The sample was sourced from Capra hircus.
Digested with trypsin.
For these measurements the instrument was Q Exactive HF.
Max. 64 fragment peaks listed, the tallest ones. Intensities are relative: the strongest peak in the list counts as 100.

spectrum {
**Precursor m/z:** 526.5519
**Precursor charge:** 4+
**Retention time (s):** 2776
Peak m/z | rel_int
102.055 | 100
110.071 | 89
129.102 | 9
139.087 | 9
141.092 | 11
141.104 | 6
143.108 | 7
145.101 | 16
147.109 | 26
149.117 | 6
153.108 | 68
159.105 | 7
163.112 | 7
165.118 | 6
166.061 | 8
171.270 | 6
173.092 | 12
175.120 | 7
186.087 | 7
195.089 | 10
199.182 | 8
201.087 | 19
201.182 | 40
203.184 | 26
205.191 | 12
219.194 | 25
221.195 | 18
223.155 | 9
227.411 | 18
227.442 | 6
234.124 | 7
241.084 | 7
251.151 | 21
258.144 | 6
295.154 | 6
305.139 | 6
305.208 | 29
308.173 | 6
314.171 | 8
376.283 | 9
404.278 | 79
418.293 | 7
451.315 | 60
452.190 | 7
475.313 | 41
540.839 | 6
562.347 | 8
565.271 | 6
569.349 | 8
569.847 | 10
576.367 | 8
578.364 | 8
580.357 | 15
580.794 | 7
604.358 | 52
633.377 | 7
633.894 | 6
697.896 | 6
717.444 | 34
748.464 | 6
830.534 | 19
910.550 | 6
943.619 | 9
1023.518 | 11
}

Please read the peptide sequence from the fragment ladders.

Precursor at m/z 526.5519 and 4+, hence neutral mass 2102.178 Da.

y series from the C-terminal end, starting value H2O + H+ (19.018):
y1 451.315: +432.297 = K(+304.21)
y2 580.357: +129.042 = E
y ion 1023.518: +443.161 = an open gap
The gap from the last y ion to the whole peptide (MH+) is 1079.67, which corresponds to an open gap

b ions read from the N-terminal end; the starting point is a proton (1.007):
b1 404.278: +403.271 = V with the terminal +304.21
b2 475.313: +71.035 = A
b3 604.358: +129.045 = E
b4 717.444: +113.086 = L/I
b5 830.534: +113.090 = L/I
b6 943.619: +113.085 = L/I

b 943.619 plus y 1023.518 differs from the neutral mass plus two protons by 137.06 = H

Result: [iTRAQ8plex]-VAELLLH(443.161 Da)EK[iTRAQ8plex], incomplete where a mass is shown. Leu and Ile weigh the same, so both are written L.

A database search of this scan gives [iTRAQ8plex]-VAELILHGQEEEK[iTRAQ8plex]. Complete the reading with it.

443.161 Da is GQEE, whose residues add up to 443.165.
Whole peptide: calculated 2102.183 Da, measured 2102.178.

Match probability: 0.99
Assigned peaks:
  451.315 y1
  580.357 y2
  1023.518 y6
  580.794 y7^2
  404.278 b1
  475.313 b2
  604.358 b3
  717.444 b4
  830.534 b5
  943.619 b6
  540.839 b7^2
  569.349 b8^2
  633.377 b9^2
  697.896 b10^2
  562.347 y2-H2O
  376.283 a1
  576.367 a3
  173.092 int AE-CO
  186.087 int GQ
  201.087 int AE
  223.155 int LH-CO
  251.151 int LH
  308.173 int LHG
  314.171 int AEL
  452.190 int HGQE
  102.055 immonium E
  110.071 immonium H
  569.847 b8^2 isotope